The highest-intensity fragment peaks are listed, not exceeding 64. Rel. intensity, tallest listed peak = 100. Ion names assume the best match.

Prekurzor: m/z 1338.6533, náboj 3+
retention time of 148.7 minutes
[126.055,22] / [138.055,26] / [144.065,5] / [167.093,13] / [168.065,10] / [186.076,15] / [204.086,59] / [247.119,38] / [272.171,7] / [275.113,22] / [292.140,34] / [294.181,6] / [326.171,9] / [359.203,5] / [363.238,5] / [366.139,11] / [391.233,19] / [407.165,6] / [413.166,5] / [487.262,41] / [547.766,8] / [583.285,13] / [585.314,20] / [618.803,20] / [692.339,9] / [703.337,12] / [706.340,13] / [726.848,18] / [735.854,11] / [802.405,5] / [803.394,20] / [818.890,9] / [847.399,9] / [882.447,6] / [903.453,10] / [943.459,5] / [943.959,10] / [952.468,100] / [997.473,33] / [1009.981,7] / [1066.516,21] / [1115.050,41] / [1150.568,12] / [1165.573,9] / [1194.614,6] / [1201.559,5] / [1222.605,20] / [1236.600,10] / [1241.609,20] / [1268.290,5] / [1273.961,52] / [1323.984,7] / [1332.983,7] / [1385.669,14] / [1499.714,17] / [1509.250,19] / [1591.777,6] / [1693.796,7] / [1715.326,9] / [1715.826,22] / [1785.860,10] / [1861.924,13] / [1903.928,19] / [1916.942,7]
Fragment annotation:
- a1, 167.093
- y2, 272.171
- b2, 292.140
- int(PPV), 294.181
- int(PLD), 326.171
- y3, 359.203
- int(PPPV), 391.233
- int(PAED), 413.166
- y4, 487.262
- b10^2+, 547.766
- b11^2+, 583.285
- b5, 585.314
- b12^2+, 618.803
- b13^2+, 692.339
- y6, 703.337
- b14-H2O^2+, 726.848
- b14^2+, 735.854
- y7, 802.405
- y14^2+, 818.890
- y15^2+, 847.399
- b8, 882.447
- y8, 903.453
- y17-H2O^2+, 943.459
- y17-NH3^2+, 943.959
- y17^2+, 952.468
- b9, 997.473
- y18^2+, 1009.981
- y9, 1066.516
- y20^2+, 1115.050
- y21^2+, 1150.568
- b11, 1165.573
- y11, 1222.605
- b12, 1236.600
- y35^3+, 1241.609
- y36^3+, 1273.961
- prec-NH3^3+, 1332.983
- y12, 1385.669
- y13, 1499.714
- y28^2+, 1509.250
- y15, 1693.796
- y32^2+, 1715.326
- y32^2+ isotope, 1715.826
- b17, 1785.860
- y35^2+, 1861.924
- y17, 1903.928
Best match: H(+57.02)PPPVPAEDPAAFSMLAPLDPLGHNYGVYTVTDQSPR
How sure: moderate
Could also be: nothing close

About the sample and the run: This sample is of Homo sapiens origin. Spatial proteomics of human lumbar intervertebral discs from a young and an aged cadaver, sampling 11 locations (outer and inner annulus fibrosus, nucleus pulposus and transition zone) across three disc levels to build a reference proteome and describe age-related changes. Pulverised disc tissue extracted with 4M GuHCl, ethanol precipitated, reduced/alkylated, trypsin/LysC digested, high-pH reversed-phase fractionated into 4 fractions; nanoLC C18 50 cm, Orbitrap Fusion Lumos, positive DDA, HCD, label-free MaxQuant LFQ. The sample: material: intervertebral disc; extract: 4M guanidine hydrochloride extract, tryptic peptides; fraction: high pH reversed-phase fraction 2. The digest was prepared with trypsin. Instrument: Orbitrap Fusion Lumos; fragmentation: HCD.